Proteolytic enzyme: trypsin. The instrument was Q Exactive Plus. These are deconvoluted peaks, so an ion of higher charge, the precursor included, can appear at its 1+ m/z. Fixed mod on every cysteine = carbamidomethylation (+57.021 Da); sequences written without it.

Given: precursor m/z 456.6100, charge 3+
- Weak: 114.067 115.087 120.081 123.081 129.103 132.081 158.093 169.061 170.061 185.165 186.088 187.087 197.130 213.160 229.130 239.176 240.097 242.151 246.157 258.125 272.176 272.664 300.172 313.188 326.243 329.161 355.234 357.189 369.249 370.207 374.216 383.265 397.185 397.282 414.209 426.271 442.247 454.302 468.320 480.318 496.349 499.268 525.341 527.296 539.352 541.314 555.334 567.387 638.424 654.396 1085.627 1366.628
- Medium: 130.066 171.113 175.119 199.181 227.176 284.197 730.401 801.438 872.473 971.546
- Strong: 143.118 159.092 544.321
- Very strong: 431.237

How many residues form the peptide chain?
Number of residues: 13.

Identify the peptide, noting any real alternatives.
AVILVAAWLGQAR - 0.99

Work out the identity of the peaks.
y1 +R	175.119
y2 +A	246.157
y3 +Q	374.216
y4 +G	431.237
y5 +L	544.321
y5^2	272.664
y6 +W	730.401
y7 +A	801.438
y8 +A	872.473
y9 +V	971.546
b2 +AV	171.113
b3 +I	284.197
b4 +L	397.282
b5 +V	496.349
b6 +A	567.387
b7 +A	638.424
y1-NH3	158.093
y2-NH3	229.130
y3-NH3	357.189
y4-NH3	414.209
y5-NH3	527.296
a2	143.118
int. VI-CO	185.165
int. GQ	186.088
int. IL-CO	199.181
int. VI	213.160
int. IL	227.176
int. VAA	242.151
int. AW	258.125
int. WL-CO	272.176
int. WL	300.172
int. VIL	326.243
int. AAW	329.161
int. LVAA	355.234
int. LGQA	370.207
int. AAWL	442.247
immonium W	159.092

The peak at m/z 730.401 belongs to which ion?
m/z 730.401 is assigned as y6, that is, the last 6 residues (WLGQAR), charge 1+.

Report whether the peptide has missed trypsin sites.
There are none.